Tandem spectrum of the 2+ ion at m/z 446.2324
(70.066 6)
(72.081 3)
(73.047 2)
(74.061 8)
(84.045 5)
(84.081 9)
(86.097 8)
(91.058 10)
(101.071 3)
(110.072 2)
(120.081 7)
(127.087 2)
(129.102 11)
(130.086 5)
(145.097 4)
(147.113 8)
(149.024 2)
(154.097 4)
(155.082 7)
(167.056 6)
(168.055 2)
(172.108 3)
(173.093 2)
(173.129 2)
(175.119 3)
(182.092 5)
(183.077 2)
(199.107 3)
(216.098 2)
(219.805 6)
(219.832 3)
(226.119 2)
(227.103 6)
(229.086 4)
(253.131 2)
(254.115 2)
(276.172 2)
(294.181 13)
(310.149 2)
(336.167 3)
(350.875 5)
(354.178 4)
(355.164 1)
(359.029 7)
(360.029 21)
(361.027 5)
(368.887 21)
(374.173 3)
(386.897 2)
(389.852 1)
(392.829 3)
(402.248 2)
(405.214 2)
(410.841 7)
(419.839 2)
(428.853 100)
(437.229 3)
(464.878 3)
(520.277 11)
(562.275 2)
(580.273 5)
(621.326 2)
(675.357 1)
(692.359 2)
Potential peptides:
* QAATPEFK (almost certain, 99%)
PTMs: none
Backbone bonds with an ion: 5 of 7
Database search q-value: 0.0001
Organism: Saccharomyces cerevisiae
Precursor neutral mass: 890.450 Da
Stretches of unproven order: Q1-A2, P5-E6
Marked peaks: {"Imm-P": 70.066, "Imm-T": 74.061, "Imm-E-H2O": 84.045, "Imm-K-NH3": 84.081, "a1+": 101.071, "Imm-F": 120.081, "y1-H2O+": 129.102, "y1-NH3+": 130.086, "y1+": 147.113, "a2+": 172.108, "b2-H2O+": 182.092, "b2-NH3+": 183.077, "b3-H2O+": 253.131, "b3-NH3+": 254.115, "y2-H2O+": 276.172, "y2+": 294.181, "b4-H2O+": 354.178, "b4-NH3+": 355.164, "int PEF": 374.173, "y3-H2O+": 405.214, "p-H2O++": 437.229, "y4+": 520.277, "b6-H2O+": 580.273, "y5+": 621.326, "y6+": 692.359}

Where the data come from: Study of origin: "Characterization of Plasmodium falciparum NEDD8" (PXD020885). The sample was obtained from Saccharomyces cerevisiae. The sample: strain: BY4741; material: anti-HA immunoprecipitate of cell lysate; genotype: rub1 deletion expressing HA-tagged yeast Rub1; treatment: anti-HA immunoprecipitation; medium: YPD; extract: in-gel tryptic digest. The peptides come from proteins digested with trypsin. The spectra come from Q Exactive HF, and fragmentation was by HCD.